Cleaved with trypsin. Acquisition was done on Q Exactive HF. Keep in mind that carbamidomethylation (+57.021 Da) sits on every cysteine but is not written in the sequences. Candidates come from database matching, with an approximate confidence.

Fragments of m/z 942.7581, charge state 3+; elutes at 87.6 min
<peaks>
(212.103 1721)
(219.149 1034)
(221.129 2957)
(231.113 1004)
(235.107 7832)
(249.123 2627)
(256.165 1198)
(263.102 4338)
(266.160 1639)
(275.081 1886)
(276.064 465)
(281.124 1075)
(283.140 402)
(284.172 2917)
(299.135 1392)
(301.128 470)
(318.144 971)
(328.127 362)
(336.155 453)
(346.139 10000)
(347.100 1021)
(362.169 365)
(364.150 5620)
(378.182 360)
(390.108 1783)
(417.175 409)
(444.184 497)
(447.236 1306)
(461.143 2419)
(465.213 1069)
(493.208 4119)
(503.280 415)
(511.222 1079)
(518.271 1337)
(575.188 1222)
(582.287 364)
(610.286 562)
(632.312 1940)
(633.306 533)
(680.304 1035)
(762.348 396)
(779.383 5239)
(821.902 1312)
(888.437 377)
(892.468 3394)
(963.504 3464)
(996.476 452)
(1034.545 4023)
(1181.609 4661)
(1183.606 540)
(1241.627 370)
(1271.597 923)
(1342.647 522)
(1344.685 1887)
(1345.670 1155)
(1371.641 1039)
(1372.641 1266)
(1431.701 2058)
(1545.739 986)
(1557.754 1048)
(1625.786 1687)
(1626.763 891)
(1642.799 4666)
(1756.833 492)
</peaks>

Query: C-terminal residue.
Lysine, K.

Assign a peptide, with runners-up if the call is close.
1. DFTFVNCDANPNSYFAALFNAYHK [0.99]

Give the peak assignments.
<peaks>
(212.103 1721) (internal-NP)
(219.149 1034) (unknown)
(221.129 2957) (internal-FT-CO)
(231.113 1004) (internal-FT-H2O)
(235.107 7832) (a(2))
(249.123 2627) (internal-FT)
(256.165 1198) (internal-AAL)
(263.102 4338) (b(2))
(266.160 1639) (y(2)-H2O)
(275.081 1886) (internal-NC)
(276.064 465) (internal-CD)
(281.124 1075) (internal-PNS-H2O)
(283.140 402) (internal-ANP)
(284.172 2917) (y(2))
(299.135 1392) (internal-PNS)
(301.128 470) (internal-YH)
(318.144 971) (unknown)
(328.127 362) (unknown)
(336.155 453) (a(3))
(346.139 10000) (b(3)-H2O)
(347.100 1021) (internal-CDA)
(362.169 365) (unknown)
(364.150 5620) (b(3))
(378.182 360) (unknown)
(390.108 1783) (internal-NCD)
(417.175 409) (unknown)
(444.184 497) (unknown)
(447.236 1306) (y(3))
(461.143 2419) (internal-NCDA)
(465.213 1069) (unknown)
(493.208 4119) (b(4)-H2O)
(503.280 415) (unknown)
(511.222 1079) (b(4))
(518.271 1337) (y(4))
(575.188 1222) (unknown)
(582.287 364) (unknown)
(610.286 562) (b(5))
(632.312 1940) (y(5))
(633.306 533) (unknown)
(680.304 1035) (internal-PNSYFA)
(762.348 396) (unknown)
(779.383 5239) (y(6))
(821.902 1312) (y(14)^2+)
(888.437 377) (unknown)
(892.468 3394) (y(7))
(963.504 3464) (y(8))
(996.476 452) (unknown)
(1034.545 4023) (y(9))
(1181.609 4661) (y(10))
(1183.606 540) (unknown)
(1241.627 370) (unknown)
(1271.597 923) (unknown)
(1342.647 522) (unknown)
(1344.685 1887) (y(11))
(1345.670 1155) (unknown)
(1371.641 1039) (unknown)
(1372.641 1266) (unknown)
(1431.701 2058) (y(12))
(1545.739 986) (y(13))
(1557.754 1048) (unknown)
(1625.786 1687) (y(14)-NH3)
(1626.763 891) (unknown)
(1642.799 4666) (y(14))
(1756.833 492) (y(15))
</peaks>